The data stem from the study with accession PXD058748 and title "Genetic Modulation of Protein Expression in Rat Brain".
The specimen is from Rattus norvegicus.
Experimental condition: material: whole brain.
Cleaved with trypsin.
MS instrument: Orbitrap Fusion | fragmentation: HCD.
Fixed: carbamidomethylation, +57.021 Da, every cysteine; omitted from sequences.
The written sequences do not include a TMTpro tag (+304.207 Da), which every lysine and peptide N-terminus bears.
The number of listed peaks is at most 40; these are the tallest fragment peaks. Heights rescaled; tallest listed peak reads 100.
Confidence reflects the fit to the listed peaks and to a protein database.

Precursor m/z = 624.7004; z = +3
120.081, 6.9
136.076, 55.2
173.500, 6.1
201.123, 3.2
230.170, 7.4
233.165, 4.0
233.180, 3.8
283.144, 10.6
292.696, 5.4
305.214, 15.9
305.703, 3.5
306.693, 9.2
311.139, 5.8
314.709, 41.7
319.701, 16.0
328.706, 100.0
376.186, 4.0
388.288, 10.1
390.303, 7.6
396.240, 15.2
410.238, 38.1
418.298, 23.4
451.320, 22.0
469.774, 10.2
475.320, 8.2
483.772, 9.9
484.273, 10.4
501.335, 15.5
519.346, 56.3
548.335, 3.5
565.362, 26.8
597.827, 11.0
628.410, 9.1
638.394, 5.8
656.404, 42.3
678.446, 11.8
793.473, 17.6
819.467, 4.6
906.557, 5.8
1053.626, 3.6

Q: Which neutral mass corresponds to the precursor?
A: By the relation M = (m/z − 1.00728) × 3, M is 1871.079 Da.

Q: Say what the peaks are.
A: 451.32 y1+ | 565.36 y2+ | 678.45 y3+ | 793.47 y4+ | 906.56 y5+ | 1053.63 y6+ | 418.30 b1+ | 519.35 b2+ | 656.40 b3+ | 328.71 b3++ | 819.47 b4+ | 410.24 b4++ | 483.77 b5++ | 597.83 b7++ | 548.34 y2-NH3+ | 501.34 b2-H2O+ | 638.39 b3-H2O+ | 319.70 b3-H2O++ | 390.30 a1+ | 628.41 a3+ | 283.14 internal-YF-CO | 311.14 internal-YF | 376.19 internal-FID | 120.08 imm F | 136.08 imm Y | 305.21 tag ion | 484.27 b5++ isotope

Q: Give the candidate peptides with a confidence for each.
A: ITHYFIDLNK
ID confidence: very high
Other contenders: none